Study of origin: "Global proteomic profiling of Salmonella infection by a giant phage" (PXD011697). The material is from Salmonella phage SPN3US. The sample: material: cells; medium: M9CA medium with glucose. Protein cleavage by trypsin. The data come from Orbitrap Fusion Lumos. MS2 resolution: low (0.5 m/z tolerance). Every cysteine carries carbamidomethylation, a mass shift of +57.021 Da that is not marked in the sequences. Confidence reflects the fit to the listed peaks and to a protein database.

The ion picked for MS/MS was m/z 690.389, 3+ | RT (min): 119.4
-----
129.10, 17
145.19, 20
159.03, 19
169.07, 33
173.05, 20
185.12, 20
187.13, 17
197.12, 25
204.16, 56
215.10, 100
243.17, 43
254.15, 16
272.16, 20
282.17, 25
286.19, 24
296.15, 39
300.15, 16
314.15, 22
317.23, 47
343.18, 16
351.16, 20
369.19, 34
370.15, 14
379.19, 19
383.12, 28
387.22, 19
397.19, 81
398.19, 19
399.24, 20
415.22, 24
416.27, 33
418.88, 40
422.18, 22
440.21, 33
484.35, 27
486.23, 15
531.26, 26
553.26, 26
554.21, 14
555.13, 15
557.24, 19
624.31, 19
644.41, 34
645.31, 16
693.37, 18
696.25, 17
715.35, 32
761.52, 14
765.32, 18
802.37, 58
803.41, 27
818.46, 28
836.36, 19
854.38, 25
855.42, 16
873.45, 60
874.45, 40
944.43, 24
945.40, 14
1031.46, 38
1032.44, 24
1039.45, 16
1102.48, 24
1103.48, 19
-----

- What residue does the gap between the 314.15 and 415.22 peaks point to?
  Spacing 101.07 -> threonine (T), residue mass 101.05.

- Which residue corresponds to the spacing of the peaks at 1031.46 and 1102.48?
  The observed gap, 71.02, agrees with the residue mass of alanine (A), 71.04.

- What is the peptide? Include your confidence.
  EIATPAISALASAASALDVIGK
Conf.: 99%

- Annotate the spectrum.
  y1-H2O 129.10, y3++ 159.03, y2 204.16, a2 215.10, b2 243.17, a3 286.19, b3-H2O 296.15, y3-NH3 300.15, b3 314.15, y3 317.23, a4 387.22, b4-H2O 397.19, y4-NH3 399.24, b4 415.22, y4 416.27, y5 531.26, y6 644.41, y6 M+1 645.31, b7 696.25, y7 715.35, b8-H2O 765.32, y8 802.37, y8 M+1 803.41, b18-H2O++ 818.46, b9-H2O 836.36, b9 854.38, y9 873.45, y9 M+1 874.45, y10 944.43, y10 M+1 945.40, y11 1031.46, y11 M+1 1032.44, y12 1102.48, y12 M+1 1103.48